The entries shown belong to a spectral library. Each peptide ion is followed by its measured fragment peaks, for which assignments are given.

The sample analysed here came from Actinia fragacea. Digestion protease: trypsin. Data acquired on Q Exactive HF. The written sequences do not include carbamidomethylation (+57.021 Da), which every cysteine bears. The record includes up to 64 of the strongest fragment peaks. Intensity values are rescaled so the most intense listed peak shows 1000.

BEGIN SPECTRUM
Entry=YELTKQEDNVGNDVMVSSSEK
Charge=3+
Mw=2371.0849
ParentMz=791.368
101.071 : 117 = imm Q
102.055 : 91 = imm E
120.081 : 258
129.102 : 360 = y1-H2O+
130.086 : 191 = y1-NH3+
133.043 : 92
136.075 : 644 = imm Y
147.112 : 324 = y1+
175.119 : 251
196.300 : 91
203.102 : 237
227.102 : 168
230.076 : 117 = int(DN)
246.181 : 104
252.602 : 90
261.156 : 240
265.117 : 448 = a2+
276.154 : 121 = y2+
287.098 : 115 = int(GND)
293.113 : 599 = b2+
302.112 : 104
305.080 : 118
332.159 : 149
374.238 : 145
377.202 : 219
390.168 : 110
406.196 : 93 = b3+
418.162 : 334
429.165 : 129
429.196 : 1000
431.197 : 150
450.217 : 141 = y4+
487.322 : 101
516.244 : 96
528.242 : 220
530.243 : 180
531.247 : 469
537.249 : 373 = y5+
545.338 : 99
588.283 : 91
636.316 : 250 = y6+
660.367 : 97
676.362 : 121
690.339 : 387
701.278 : 110
715.355 : 90
727.396 : 766
740.859 : 105
763.392 : 92 = b6+
767.356 : 812 = y7+
773.411 : 117
829.402 : 119
866.421 : 310 = y8+
901.499 : 102
981.447 : 257 = y9+
1007.468 : 134 = b8+
1095.489 : 219 = y10+
1101.468 : 109
1121.504 : 302 = b9+
1131.555 : 188
1135.487 : 149 = y11-NH3+
1152.518 : 633 = y11+
1232.604 : 212
1379.667 : 113
END SPECTRUM
Reliability: 0.99

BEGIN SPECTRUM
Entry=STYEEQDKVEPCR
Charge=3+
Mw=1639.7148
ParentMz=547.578
101.071 : 130 = imm Q
102.055 : 217 = imm E
110.071 : 163
116.071 : 501
120.081 : 106
129.102 : 680
130.086 : 185
133.043 : 107 = imm C(cam)
136.075 : 1000 = imm Y
143.081 : 439
143.118 : 102
144.065 : 332
147.112 : 341
155.081 : 92
161.092 : 462 = a2+
171.076 : 122 = b2-H2O+
171.112 : 108
175.118 : 543 = y1+
187.144 : 494
189.087 : 884 = b2+
199.071 : 260
199.107 : 168 = int(EP-CO)
201.123 : 164
210.615 : 104
210.628 : 198
215.138 : 146
217.081 : 264
218.149 : 161
227.102 : 155 = int(EP)
231.097 : 134
234.144 : 170
237.123 : 162 = int(TY-CO)
245.126 : 96
262.150 : 636
265.117 : 202 = int(TY)
288.201 : 156
293.112 : 252 = int(YE)
314.097 : 112
341.144 : 112
347.228 : 92
391.233 : 632
432.201 : 735 = y3+
507.243 : 92 = y8-H2O++
508.239 : 95
561.243 : 538 = y4+
571.763 : 167 = y9-H2O++
572.264 : 230 = y9-H2O++ iso1
580.770 : 289 = y9++
636.288 : 229 = y10-H2O++
640.340 : 246
645.291 : 411 = y10++
660.310 : 396 = y5+
675.328 : 181
726.822 : 535 = y11++
762.363 : 423
777.345 : 94 = y12++
788.406 : 212 = y6+
812.360 : 133
835.359 : 120
867.462 : 174
877.385 : 594
879.409 : 381
903.429 : 209 = y7+
1160.525 : 107 = y9+
END SPECTRUM
Reliability: 0.99

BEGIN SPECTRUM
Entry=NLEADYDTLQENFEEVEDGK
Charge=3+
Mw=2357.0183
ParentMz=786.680
101.071 : 240 = imm Q
102.055 : 247 = imm E
104.053 : 106
120.081 : 1000 = imm F
129.102 : 284 = y1-H2O+
136.075 : 366 = imm Y
147.112 : 163 = y1+
157.133 : 161
183.112 : 179
185.128 : 111
191.117 : 533
200.139 : 667 = a2+
201.123 : 272
204.134 : 563 = y2+
215.138 : 167
217.081 : 103
219.112 : 167
228.134 : 530 = b2+
229.117 : 628
242.149 : 209
243.133 : 137
245.076 : 186
249.123 : 105
258.108 : 105
312.154 : 169
319.161 : 185 = y3+
332.192 : 269
357.175 : 295 = b3+
358.159 : 914 = int(EEV)
430.190 : 139 = y4-H2O+
443.249 : 105
445.275 : 224
448.202 : 247 = y4+
471.243 : 162
547.271 : 177 = y5+
645.389 : 329
651.379 : 107
676.312 : 262 = y6+
750.448 : 266
758.473 : 210
771.907 : 453
772.407 : 542
805.356 : 244 = y7+
847.438 : 122
859.523 : 212
876.429 : 113
922.367 : 129
952.424 : 215 = y8+
969.786 : 122
974.549 : 570
975.795 : 130
1029.999 : 257
1062.596 : 128
1066.461 : 229 = y9+
1085.582 : 218
1086.547 : 183
1102.606 : 486
1164.470 : 106
1165.470 : 142
1195.510 : 228 = y10+
1196.498 : 142
1215.686 : 188
1306.552 : 130
1459.748 : 119
END SPECTRUM
Reliability: 0.99